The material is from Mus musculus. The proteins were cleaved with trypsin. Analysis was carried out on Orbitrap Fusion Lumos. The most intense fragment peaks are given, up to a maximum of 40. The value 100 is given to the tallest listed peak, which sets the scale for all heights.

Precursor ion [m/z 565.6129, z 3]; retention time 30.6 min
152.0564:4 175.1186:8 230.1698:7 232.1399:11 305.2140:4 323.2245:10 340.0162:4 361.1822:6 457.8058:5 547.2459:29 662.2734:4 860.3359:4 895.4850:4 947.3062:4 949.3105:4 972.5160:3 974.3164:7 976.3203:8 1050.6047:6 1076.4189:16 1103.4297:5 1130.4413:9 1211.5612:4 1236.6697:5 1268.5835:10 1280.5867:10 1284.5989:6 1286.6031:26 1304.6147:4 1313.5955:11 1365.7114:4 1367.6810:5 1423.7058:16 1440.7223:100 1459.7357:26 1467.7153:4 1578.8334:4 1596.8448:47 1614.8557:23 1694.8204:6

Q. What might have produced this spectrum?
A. [+304.2071]-K[+304.2071]ES[+79.9663]DGEEGR [99%]

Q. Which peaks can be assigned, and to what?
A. y1 175.1186, y2 232.1399, whole tag 305.2140, y3 361.1822, y5 547.2459, y6 662.2734, y8-H3PO4 860.3359, b4-H3PO4 1050.6047, b6-H3PO4 1236.6697, b7-H3PO4 1365.7114, precursor 1694.8204

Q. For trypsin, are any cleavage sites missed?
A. 1, after K1.